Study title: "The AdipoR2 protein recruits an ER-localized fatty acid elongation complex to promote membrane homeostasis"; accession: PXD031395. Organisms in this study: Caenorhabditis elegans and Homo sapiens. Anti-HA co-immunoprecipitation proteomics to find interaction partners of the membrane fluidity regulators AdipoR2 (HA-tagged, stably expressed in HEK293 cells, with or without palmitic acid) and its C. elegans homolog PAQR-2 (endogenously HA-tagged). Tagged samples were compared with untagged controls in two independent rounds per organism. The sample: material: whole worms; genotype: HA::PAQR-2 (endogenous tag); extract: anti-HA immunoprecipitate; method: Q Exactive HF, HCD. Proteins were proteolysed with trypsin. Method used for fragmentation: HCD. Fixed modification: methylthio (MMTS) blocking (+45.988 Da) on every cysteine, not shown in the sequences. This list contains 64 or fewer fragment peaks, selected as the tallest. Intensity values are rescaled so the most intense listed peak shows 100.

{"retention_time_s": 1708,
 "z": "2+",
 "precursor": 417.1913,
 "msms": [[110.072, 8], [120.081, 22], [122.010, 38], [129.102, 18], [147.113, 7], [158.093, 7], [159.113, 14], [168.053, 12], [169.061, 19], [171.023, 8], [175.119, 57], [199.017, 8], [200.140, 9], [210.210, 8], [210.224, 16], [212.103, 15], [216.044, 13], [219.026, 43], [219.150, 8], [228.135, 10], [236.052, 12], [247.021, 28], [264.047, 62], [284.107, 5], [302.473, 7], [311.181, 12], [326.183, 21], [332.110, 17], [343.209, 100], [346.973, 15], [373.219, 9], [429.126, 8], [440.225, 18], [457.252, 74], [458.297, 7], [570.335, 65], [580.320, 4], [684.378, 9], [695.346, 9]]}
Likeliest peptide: CNINPAR, probability 99%
Modified residues: only the fixed ones | Chemical formula: C32H56N12O10S2 | Share of listed intensity explained: 64% | Cleavages seen: 5 of 6 | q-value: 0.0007
Annotation:
a1 122.010
y1-NH3 158.093
y1 175.119
internal NI-CO 200.140
internal NP 212.103
internal NI 228.135
a2 236.052
b2-NH3 247.021
b2 264.047
y3-NH3 326.183
y3 343.209
y4-NH3 440.225
y4 457.252
y5 570.335
y6 684.378